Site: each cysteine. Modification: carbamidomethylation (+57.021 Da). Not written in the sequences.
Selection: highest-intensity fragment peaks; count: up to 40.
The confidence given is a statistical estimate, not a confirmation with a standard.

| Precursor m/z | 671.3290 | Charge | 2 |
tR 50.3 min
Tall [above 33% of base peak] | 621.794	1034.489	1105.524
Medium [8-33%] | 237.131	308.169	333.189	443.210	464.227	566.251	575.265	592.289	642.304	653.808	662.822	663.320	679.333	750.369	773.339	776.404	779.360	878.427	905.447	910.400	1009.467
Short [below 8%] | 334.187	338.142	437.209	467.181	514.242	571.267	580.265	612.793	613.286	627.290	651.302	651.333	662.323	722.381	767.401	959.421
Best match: VHAEELAQMWK
Certainty: secure
Lower-ranked matches: n/a
Modifications: none | Molecular formula: C60H92N16O17S | Monoisotopic mass: 1340.6547 Da | Measured neutral mass: 1340.643 Da
Fragment annotation:
b2	237.131
b3	308.169
y2	333.189
HAE internal	338.142
b4	437.209
AEEL internal	443.210
y3	464.227
HAEE internal	467.181
b5	566.251
y4-NH3	575.265
y4	592.289
y10-H2O²⁺	612.793
y10-NH3²⁺	613.286
y10²⁺	621.794
parent-H2O²⁺	662.323
parent-H2O²⁺ 13C	662.822
y5	663.320
b6	679.333
a7	722.381
b7	750.369
y6	776.404
b8	878.427
y7	905.447
b9	1009.467
y8	1034.489
y9	1105.524

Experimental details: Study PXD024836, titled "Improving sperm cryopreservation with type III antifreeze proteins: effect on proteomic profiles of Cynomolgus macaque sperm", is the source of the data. Sample conditions: organism: Macaca fascicularis; material: sperm. Digestion of the proteins employed trypsin. The instrument was timsTOF Pro.